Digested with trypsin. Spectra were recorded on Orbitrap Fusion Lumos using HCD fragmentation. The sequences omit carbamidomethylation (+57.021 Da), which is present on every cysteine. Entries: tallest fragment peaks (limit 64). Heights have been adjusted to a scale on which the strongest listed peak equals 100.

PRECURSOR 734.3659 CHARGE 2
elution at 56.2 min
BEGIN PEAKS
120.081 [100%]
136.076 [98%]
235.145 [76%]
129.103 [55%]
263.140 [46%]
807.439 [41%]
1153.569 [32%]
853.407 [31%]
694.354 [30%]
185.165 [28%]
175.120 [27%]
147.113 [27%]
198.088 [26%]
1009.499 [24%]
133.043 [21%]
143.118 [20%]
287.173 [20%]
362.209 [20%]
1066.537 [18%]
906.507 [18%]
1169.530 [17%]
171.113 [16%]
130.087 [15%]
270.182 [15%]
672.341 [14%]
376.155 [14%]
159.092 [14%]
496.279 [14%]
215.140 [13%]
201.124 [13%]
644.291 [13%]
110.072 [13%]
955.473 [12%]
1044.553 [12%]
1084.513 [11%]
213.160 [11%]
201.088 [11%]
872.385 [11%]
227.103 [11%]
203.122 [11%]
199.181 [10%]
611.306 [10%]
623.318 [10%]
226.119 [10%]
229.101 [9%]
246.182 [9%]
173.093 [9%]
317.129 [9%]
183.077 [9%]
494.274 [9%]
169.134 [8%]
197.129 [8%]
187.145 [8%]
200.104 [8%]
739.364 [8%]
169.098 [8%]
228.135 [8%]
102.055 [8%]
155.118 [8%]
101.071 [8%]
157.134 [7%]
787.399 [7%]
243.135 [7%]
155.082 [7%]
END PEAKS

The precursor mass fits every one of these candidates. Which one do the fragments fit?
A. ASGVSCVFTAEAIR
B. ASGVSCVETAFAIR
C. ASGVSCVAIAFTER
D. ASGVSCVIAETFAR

D.

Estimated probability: 0.99
Peak assignments:
102.055: immonium E
120.081: immonium F
133.043: immonium C(cam)
175.120: y1
198.088: b3-18
494.274: y4
623.318: y5
694.354: y6
807.439: y7
906.507: y8
1066.537: y9
1153.569: y10
Likely interfering peptide: YVVMSAPSKDDTPMFVCGVNQDSYVK, charge 4, m/z 735.09; its peaks: y1 147.113, y2 246.182, b2 263.140, b3 362.209, y4 496.279, y5 611.306, y6 739.364, y7 853.407, y9 1009.499, y10 1169.530